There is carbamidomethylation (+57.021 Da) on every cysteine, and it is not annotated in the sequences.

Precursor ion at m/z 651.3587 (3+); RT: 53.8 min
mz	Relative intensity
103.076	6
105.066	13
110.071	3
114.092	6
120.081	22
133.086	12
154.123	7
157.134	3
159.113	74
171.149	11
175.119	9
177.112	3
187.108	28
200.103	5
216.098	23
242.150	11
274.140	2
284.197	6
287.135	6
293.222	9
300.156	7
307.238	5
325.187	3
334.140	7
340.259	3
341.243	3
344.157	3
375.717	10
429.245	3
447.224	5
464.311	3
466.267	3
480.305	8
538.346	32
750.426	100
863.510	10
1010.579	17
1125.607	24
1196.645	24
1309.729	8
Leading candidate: SVSQAGLLADFIPDHLLR (near certain, 99%)
Molecular formula: C88H142N24O26; Precursor mass error: +0.8 ppm; Species: Mus musculus; Neutral mass: 1951.054 Da; Residues the ladder does not order: S1-V2, Q4-L7, P13-D14, H15-L17
Peak labels: 750.426 y6, 159.113 a2, 538.346 y4, 187.108 b2, 1125.607 y9, 1196.645 y10, 216.098 SQ internal, 120.081 imm F, 1010.579 y8, 242.150 AGL internal, 863.510 y7, 375.717 y6(2+), 175.119 y1, 1309.729 y11, 300.156 LAD internal, 334.140 ADF internal, 284.197 GLL internal, 287.135 SQA internal, 447.224 LADF internal, 200.103 QA internal, 344.157 SQAG internal, 110.071 imm H, 274.140 b3

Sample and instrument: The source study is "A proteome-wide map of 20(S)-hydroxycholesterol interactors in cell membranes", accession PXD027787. Sample species: Mus musculus. Experimental condition: strain: NIH3T3; material: cell lysate; extract: biotinylated 20(S)-hydroxycholesterol probe pulldown. Proteolytic enzyme: trypsin. Fragmentation by HCD.